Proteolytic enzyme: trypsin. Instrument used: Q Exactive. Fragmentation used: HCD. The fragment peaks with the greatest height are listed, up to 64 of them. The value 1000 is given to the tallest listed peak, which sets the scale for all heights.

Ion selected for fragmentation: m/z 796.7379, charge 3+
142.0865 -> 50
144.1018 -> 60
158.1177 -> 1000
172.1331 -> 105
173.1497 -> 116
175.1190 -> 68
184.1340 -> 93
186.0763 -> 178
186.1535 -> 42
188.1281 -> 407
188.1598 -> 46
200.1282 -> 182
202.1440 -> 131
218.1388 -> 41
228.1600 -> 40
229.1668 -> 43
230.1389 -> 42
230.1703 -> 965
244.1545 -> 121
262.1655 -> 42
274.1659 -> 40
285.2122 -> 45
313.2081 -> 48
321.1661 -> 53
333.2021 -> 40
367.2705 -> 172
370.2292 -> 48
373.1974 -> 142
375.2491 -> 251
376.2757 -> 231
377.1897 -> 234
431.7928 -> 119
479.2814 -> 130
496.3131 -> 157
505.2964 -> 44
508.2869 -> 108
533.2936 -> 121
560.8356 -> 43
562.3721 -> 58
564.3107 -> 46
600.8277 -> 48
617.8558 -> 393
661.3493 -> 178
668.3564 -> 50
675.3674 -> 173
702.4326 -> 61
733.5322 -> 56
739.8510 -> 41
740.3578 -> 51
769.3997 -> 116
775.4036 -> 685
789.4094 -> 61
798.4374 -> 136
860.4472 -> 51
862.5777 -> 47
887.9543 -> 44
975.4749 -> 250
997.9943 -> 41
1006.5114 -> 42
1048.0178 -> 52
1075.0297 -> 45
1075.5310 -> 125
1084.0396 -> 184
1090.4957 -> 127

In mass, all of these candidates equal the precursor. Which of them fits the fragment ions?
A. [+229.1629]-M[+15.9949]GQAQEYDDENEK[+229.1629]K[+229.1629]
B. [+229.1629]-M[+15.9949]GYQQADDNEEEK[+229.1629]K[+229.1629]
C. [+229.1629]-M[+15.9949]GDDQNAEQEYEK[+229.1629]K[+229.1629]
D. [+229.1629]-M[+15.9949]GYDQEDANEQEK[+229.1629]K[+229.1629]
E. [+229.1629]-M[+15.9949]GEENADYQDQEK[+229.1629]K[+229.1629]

B fits best. Matches (b and y ions) = 7 for A, 10 for B, 6 for C, 6 for D and 6 for E.

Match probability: 0.99
Fragment matches:
  230.1703 intact tag
  367.2705 y2^2
  370.2292 b2-64
  376.2757 y1
  431.7928 y3^2
  496.3131 y4^2
  533.2936 b3-64
  560.8356 y5^2
  617.8558 y6^2
  661.3493 b4-64
  675.3674 y7^2
  733.5322 y2
  775.4036 prec-64^3
  789.4094 b5-64
  860.4472 b6-64
  862.5777 y3
  887.9543 y11-17^2
  975.4749 b7-64
  997.9943 y13-17^2
  1006.5114 y13^2
  1090.4957 b8-64